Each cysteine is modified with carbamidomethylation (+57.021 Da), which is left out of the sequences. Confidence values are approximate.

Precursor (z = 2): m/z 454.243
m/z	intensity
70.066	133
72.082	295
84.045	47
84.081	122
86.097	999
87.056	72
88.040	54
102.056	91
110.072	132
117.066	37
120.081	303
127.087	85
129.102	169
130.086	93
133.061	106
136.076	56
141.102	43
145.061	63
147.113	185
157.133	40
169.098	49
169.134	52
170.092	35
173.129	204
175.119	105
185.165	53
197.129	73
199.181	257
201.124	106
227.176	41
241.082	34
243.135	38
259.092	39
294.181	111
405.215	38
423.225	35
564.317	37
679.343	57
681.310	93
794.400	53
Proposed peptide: LLEEEFK
P(correct): 98%
Molecular formula: C42H66N8O14; Calculated monoisotopic mass: 906.4698 Da; Intensity explained: 59%; Bonds covered: 5 of 6; Taxon: Caenorhabditis elegans
Ion assignments:
y1 147.113
y2 294.181
y3 423.225
y5 681.310
y6 794.400
b2 227.176
y1-H2O 129.102
y1-NH3 130.086
y3-H2O 405.215
a2 199.181
internal EE-H2O 241.082
internal LE 243.135
internal EE 259.092
imm(E-H2O) 84.045
imm(K-NH3) 84.081
imm(L/I) 86.097
imm(E) 102.056
imm(F) 120.081

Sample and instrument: Species in the dataset: Caenorhabditis elegans and Homo sapiens. Peptides were produced with trypsin as the protease. The peptide ions were fragmented by HCD; the mass spectrometer was Q Exactive HF.